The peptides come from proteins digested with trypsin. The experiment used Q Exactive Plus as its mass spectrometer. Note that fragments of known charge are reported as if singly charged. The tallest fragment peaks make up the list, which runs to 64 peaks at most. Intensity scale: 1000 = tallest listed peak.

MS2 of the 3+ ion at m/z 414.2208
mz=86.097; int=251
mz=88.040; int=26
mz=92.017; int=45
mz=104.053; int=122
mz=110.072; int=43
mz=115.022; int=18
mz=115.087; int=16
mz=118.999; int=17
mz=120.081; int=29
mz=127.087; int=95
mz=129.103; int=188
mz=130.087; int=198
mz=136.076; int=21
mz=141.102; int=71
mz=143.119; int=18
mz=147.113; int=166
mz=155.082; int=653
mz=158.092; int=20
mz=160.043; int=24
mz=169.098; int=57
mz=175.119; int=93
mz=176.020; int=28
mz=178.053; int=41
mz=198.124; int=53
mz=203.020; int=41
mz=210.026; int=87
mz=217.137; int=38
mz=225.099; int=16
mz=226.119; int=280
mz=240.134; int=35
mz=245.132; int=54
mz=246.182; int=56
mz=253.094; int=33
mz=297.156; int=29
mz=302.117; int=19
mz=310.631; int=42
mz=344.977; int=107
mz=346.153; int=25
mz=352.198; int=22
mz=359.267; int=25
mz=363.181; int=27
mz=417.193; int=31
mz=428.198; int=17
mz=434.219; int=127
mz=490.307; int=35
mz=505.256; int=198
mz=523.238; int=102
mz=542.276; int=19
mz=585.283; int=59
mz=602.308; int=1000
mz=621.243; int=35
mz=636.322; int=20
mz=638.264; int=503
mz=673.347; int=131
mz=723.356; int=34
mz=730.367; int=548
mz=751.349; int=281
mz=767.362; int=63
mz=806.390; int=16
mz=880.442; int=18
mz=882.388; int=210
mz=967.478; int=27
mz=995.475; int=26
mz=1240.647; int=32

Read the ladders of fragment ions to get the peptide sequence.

Precursor m/z 414.2208, charge 3+, neutral mass 1239.641 Da.

y series from the C-terminal end, starting value H2O + H+ (19.018):
y1 147.113: +128.095 = K
y2 246.182: +99.069 = V
y3 359.267: +113.085 = L/I
y4 490.307: +131.040 = M
From the final y ion to the full peptide (MH+): 750.34 = an unresolved gap

b ladder from the N-terminus, baseline proton = 1.007:
b2 253.094: +252.087 = a gap that may be D + H (this step gives no order)
b4 523.238: +270.144 = a gap that may be N + R (this step gives no order)
b5 638.264: +115.026 = D
b6 751.349: +113.085 = L/I
b7 882.388: +131.039 = M
b8 995.475: +113.087 = L/I
Remaining mass between the last b ion and MH+ - H2O: 227.16 = a gap that may be K + V (this step gives no order)

The steps fix [gap 252.087][gap 270.144]DLMLVK, where a mass stands for residues that they leave open. I and L are not distinguished.

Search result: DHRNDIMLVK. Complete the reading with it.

252.087 Da is DH, whose residues add up to 252.086.
270.144 Da is RN, whose residues add up to 270.144.
Whole peptide: calculated 1239.639 Da, measured 1239.641.

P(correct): 99%
Matched peaks:
b5 638.264
b6 751.349
imm. L/I 86.097
b7 882.388
y1-NH3 130.087
y1-H2O 129.103
y1 147.113
imm. M 104.053
b4 523.238
y2 246.182
imm. H 110.072
b5-H2O 2+ 310.631
b5-NH3 621.243
y4 490.307
a6 723.356
b2 253.094
prec 1240.647
a8 967.478
a1 88.040
b8 995.475
y3 359.267
a2 225.099